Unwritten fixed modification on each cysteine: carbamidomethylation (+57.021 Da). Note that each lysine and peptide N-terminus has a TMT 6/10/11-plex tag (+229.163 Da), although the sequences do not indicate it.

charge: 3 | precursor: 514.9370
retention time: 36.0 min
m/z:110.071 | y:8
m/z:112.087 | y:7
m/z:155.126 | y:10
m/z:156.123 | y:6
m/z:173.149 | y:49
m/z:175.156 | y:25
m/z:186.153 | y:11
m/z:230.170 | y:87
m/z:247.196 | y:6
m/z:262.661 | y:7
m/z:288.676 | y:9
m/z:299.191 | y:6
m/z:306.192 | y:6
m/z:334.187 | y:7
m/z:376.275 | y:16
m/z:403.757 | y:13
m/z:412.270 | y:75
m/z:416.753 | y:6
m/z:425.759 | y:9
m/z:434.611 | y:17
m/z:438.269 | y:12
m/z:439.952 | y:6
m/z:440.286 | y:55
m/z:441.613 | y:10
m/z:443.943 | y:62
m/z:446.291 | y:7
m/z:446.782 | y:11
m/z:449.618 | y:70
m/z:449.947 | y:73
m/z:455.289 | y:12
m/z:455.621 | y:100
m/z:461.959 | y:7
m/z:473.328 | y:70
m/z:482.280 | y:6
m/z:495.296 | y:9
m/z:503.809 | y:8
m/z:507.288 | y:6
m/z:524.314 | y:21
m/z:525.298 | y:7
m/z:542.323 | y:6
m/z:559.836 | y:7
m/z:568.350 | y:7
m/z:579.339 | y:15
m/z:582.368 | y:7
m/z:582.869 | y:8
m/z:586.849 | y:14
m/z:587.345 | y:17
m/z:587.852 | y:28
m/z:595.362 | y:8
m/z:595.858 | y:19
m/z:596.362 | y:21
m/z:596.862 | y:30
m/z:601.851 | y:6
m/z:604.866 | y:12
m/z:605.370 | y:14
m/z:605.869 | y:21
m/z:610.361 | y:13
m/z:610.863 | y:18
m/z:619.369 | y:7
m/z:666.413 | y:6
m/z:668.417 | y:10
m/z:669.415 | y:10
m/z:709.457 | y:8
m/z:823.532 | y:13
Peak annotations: y1 +K (376.275) | y2 +P (473.328) | y5 +PPR (823.532) | y5^2+ (412.270) | y4-NH3 (709.457) | y5-NH3^2+ (403.757) | y6-H3PO4^2+ (446.782) | b2-H3PO4 (455.289) | precursor-H3PO4^3+ (482.280) | Imm-R-NH3 (112.087) | cleaved tag (230.170)
Top candidate: S[Phospho]RS[Phospho]PPRPK
Chance of being right: 0.99
Molecular formula: C55[13C]8H111N17[15N]2O21P2
Theoretical neutral mass: 1541.7886 Da
Backbone bonds with an ion: 3 of 7
From protein: Splicing factor Cactin (CACTIN, Q8WUQ7)
Residues: 71-78
Species: Homo sapiens
Order not shown by the fragments: S1-S3, P4-R6

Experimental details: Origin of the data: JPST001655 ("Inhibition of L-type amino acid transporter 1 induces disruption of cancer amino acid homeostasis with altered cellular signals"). This sample is of Homo sapiens origin. The sample: material: biliary tract cancer cells; strain: KKU-100; time: 15 min; extract: Fe(III)-IMAC phosphopeptide enrichment. Enzyme used for proteolysis: trypsin. Measurements were performed with Q Exactive as the instrument.